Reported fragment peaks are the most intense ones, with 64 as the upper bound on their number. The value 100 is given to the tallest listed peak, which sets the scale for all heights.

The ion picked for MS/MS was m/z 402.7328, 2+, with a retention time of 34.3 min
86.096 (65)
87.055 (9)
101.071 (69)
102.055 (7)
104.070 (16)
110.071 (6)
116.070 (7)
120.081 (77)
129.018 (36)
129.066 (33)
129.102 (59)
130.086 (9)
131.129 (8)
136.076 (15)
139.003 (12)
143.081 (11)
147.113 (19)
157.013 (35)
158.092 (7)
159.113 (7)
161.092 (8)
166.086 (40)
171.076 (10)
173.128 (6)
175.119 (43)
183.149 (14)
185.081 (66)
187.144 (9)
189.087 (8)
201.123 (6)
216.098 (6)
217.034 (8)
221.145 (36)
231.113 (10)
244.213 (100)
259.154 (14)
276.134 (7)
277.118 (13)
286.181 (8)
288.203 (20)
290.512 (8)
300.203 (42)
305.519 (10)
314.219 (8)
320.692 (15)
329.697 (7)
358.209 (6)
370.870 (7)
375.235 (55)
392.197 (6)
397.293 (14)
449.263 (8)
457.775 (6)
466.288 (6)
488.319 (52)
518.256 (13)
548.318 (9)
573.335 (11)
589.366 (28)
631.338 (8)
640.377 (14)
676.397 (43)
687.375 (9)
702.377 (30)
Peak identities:
86.096: L/I immonium
101.071: a2
129.066: b2
158.092: y1-NH3
175.119: y1
216.098: b3
286.181: y5-H2O²⁺
288.203: y2
329.697: y6-H2O²⁺
358.209: y3-NH3
375.235: y3
488.319: y4
589.366: y5
676.397: y6
Rank 1: GASTISIR (confidence 99%)
Molecular formula: C33H61N11O12
Explained intensity: 33%
Backbone bonds with an ion: 6 of 7
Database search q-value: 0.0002
Source protein: Coatomer alpha subunit, putative (EHI_088090, A0A8U0WPY0)
Position in protein: 409-416
Taxon: Entamoeba histolytica

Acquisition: Biological source: Entamoeba histolytica HM-1:IMSS. The sample: strain: HM-1:IMSS; material: trophozoites; genotype: HA-EhRacM overexpression; treatment: DSP crosslinking; medium: BIS medium; extract: anti-HA co-immunoprecipitation eluate. The sample was digested using trypsin. These spectra were measured on Orbitrap Fusion Lumos.